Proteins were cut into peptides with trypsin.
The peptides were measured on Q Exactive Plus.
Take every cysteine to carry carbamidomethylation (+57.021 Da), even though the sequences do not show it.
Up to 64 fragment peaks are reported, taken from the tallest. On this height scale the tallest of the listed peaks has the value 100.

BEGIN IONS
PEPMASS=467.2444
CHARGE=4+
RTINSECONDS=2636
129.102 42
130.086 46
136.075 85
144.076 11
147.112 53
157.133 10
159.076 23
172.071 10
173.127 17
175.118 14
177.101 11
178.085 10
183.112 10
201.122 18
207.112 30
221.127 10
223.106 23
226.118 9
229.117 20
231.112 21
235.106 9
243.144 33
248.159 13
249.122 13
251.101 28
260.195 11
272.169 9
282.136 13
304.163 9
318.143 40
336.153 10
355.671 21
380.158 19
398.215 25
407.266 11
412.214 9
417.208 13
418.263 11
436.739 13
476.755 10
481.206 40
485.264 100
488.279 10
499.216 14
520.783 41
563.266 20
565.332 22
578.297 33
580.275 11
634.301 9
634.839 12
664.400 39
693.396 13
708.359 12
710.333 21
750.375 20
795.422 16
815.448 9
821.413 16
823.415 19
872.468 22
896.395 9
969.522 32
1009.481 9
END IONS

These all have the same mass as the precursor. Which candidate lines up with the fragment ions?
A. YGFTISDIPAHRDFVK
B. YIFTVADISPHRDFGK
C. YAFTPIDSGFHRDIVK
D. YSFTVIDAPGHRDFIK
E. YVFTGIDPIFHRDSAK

Candidate D: YSFTVIDAPGHRDFIK. The b and y ion matches total 5 for A, 2 for B, 3 for C, 13 for D and 1 for E.

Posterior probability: 99%
Marked peaks: 129.10 -> y1-H2O, 130.09 -> y1-NH3, 136.08 -> imm(Y), 147.11 -> y1, 173.13 -> internal TV-CO, 183.11 -> internal TV-H2O, 201.12 -> internal TV, 207.11 -> internal SF-CO, 221.13 -> internal FT-CO, 223.11 -> a2, 226.12 -> internal APG, 229.12 -> internal ID, 231.11 -> internal FT-H2O, 235.11 -> internal SF, 249.12 -> internal FT, 251.10 -> b2, 260.20 -> y2, 318.14 -> internal SFT-H2O, 336.15 -> internal SFT, 380.16 -> b3-H2O, 407.27 -> y3, 436.74 -> y7++, 476.76 -> y8-NH3++, 481.21 -> b4-H2O, 485.26 -> y8++, 499.22 -> b4, 520.78 -> y9++, 563.27 -> internal PGHRD, 578.30 -> y10++, 580.28 -> b5-H2O, 634.84 -> y11++, 710.33 -> internal PGHRDF, 815.45 -> y6, 872.47 -> y7, 969.52 -> y8